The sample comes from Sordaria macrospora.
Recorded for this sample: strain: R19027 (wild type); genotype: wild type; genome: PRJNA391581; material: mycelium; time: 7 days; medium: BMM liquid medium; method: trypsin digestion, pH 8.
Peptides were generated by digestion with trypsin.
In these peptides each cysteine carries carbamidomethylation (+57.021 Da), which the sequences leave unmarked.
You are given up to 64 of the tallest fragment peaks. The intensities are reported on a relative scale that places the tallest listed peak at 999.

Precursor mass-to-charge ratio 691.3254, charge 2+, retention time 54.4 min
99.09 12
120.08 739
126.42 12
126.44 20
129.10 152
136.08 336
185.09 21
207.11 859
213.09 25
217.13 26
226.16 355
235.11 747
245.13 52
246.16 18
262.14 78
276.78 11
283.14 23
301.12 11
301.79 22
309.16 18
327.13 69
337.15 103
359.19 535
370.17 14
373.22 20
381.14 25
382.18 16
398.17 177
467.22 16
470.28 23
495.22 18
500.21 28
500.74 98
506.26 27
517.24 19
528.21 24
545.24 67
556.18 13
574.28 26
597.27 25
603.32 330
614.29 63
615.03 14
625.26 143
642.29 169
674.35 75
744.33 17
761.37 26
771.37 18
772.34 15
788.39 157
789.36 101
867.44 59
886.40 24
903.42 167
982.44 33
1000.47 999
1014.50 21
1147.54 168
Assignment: AYFPDNAPFPKD
ID confidence: secure
PTMs: none
Elemental formula: C66H88N14O19
Calculated mass: 1380.6350 Da
Mass error: +0.9 ppm
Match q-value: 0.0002
Organism: Sordaria macrospora
Precursor neutral mass: 1380.636 Da
Ion assignments:
- 120.08: Imm-F
- 136.08: Imm-Y
- 185.09: PD-CO internal
- 207.11: a2
- 213.09: PD internal
- 217.13: FP-CO internal
- 226.16: PK internal
- 235.11: b2
- 245.13: FP internal
- 262.14: y2
- 327.13: PDN internal
- 359.19: y3
- 373.22: FPK internal
- 382.18: b3
- 398.17: PDNA internal
- 470.28: PFPK internal
- 495.22: PDNAP internal
- 500.74: y9++
- 506.26: y4
- 574.28: y10++
- 603.32: y5
- 642.29: PDNAPF internal
- 674.35: y6
- 771.37: y7-NH3
- 788.39: y7
- 886.40: y8-NH3
- 903.42: y8
- 1000.47: y9
- 1147.54: y10